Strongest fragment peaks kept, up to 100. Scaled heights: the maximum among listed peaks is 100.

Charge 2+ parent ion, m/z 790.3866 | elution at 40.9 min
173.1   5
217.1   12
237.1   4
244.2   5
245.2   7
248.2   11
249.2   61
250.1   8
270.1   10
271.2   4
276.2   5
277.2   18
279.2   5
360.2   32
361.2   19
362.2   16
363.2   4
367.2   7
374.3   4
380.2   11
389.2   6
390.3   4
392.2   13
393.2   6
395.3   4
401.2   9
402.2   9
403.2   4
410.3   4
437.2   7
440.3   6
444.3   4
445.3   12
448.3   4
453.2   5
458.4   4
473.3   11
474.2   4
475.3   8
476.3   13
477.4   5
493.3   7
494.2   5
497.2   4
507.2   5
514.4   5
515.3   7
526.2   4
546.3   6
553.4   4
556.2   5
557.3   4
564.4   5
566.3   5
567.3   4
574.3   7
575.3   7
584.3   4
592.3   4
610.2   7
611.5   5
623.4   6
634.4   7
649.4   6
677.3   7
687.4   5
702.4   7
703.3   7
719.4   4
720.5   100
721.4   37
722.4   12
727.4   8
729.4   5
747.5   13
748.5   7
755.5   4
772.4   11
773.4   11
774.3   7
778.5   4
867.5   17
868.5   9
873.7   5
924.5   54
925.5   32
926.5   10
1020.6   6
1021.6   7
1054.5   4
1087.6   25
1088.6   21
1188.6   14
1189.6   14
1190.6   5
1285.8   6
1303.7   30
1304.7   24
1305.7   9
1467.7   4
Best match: LYDTYGFPFDLTK
ID confidence: firm, 99%
Formula: C77H106N14O22
Calculated mass: 1578.7606 Da
Precursor mass error: -1.2 ppm
Explained intensity: 51%
Bonds covered: 10 of 12
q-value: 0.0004
Observed mass: 1578.759 Da
Annotated peaks: 248.2 y(2) | 361.2 y(3) | 476.3 y(4) | 623.4 y(5) | 720.5 y(6) | 867.5 y(7) | 924.5 y(8) | 1087.6 y(9) | 1188.6 y(10) | 1303.7 y(11) | 277.2 b(2) | 392.2 b(3) | 493.3 b(4) | 702.4 y(6)-H2O | 703.3 y(6)-NH3 | 374.3 b(3)-H2O | 475.3 b(4)-H2O | 249.2 a(2) | 477.4 y(4) M+1 | 721.4 y(6) M+1 | 868.5 y(7) M+1 | 925.5 y(8) M+1 | 1088.6 y(9) M+1 | 1304.7 y(11) M+1

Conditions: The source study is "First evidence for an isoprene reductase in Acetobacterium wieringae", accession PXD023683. Experimental condition: organism: enrichment culture (Acetobacterium wieringae and Comamonas sp.); material: cells; medium: H2/bicarbonate minimal medium; treatment: no isoprene; time: 10 days. The protease here was trypsin. Acquisition: HCD on Orbitrap Fusion Lumos. Fragment m/z values are accurate only to about 0.5.